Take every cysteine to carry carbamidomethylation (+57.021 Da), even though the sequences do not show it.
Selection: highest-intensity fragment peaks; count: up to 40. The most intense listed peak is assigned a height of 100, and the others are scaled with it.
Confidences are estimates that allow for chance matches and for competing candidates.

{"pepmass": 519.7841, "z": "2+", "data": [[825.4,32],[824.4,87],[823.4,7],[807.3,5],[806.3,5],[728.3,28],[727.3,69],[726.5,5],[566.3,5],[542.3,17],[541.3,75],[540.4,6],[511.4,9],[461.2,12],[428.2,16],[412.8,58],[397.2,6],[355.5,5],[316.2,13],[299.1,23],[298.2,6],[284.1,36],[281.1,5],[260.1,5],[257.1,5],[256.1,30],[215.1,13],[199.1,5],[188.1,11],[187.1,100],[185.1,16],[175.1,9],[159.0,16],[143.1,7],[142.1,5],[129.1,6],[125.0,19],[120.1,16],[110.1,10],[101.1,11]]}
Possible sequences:
- TIPWLENR[Label:13C(6)15N(4)]	0.99
Molecular formula: C41[13C]6H73N9[15N]4O13
Precursor mass error: +0.3 ppm
Explained intensity: 73%
Residues the ladder does not order: T1-I2
Matched peaks:
y1	185.1
y2	299.1
y3	428.2
y4	541.3
y5	727.3
y6	824.4
y6 2+	412.8
b2	215.1
y2-H2O	281.1
y6-H2O	806.3
a2	187.1
a3	284.1
immonium W	159.0
y4 isotope	542.3
y5 isotope	728.3
y6 isotope	825.4

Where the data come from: In terms of species, the sample is from Homo sapiens. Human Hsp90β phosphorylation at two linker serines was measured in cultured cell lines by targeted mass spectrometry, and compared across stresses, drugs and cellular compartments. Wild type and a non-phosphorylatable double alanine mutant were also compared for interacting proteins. The measurements were made on Orbitrap Fusion. Expect fragment mass errors of up to 0.5 m/z.